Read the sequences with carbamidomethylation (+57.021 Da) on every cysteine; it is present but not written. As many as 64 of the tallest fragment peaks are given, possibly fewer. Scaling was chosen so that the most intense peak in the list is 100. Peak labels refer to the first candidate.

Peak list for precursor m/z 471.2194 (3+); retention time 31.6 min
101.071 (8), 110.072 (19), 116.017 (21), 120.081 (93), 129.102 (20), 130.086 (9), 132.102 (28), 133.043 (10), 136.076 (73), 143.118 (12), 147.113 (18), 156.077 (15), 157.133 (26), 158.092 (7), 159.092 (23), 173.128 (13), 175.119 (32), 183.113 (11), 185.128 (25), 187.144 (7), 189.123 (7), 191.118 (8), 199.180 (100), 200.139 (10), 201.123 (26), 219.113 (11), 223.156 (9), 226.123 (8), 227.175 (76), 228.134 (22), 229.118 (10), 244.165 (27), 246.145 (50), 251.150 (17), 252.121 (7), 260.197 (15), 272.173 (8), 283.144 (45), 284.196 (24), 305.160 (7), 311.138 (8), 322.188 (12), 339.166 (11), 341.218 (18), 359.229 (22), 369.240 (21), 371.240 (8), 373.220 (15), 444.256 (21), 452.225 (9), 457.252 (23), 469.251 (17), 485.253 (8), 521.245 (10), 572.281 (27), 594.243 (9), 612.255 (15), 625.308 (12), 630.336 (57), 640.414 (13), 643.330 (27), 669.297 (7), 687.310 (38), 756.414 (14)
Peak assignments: imm H at 110.072 | imm F at 120.081 | imm C(cam) at 133.043 | imm Y at 136.076 | y1-NH3 at 158.092 | y1 at 175.119 | a2 at 223.156 | b2 at 251.150 | y2-NH3 at 305.160 | y2 at 322.188 | b4 at 452.225 | y3 at 485.253 | y4 at 572.281 | b5-H2O at 594.243 | b5 at 612.255 | y5-H2O at 669.297 | y5 at 687.310
Suggested sequence: HINSCIDSYFR
Chance of being right: 99%
Modifications: only the fixed ones; Elemental formula: C61H90N18O19S; Monoisotopic mass: 1410.6350 Da; Mass error: +0.9 ppm; Backbone bonds with an ion: 8 of 10; Species: Arabidopsis thaliana; Observed mass: 1410.636 Da; Order not shown by the fragments: H1-I2, N3-S4

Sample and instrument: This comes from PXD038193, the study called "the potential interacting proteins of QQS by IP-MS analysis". The sample was obtained from Arabidopsis thaliana. Conditions of this sample: material: anthers; time: flower stage 12-15; genotype: QQS overexpression (35S:QQS-GFP); extract: anti-GFP immunoprecipitation. The peptides come from proteins digested with trypsin. Tandem mass spectra were obtained on LTQ by means of HCD fragmentation.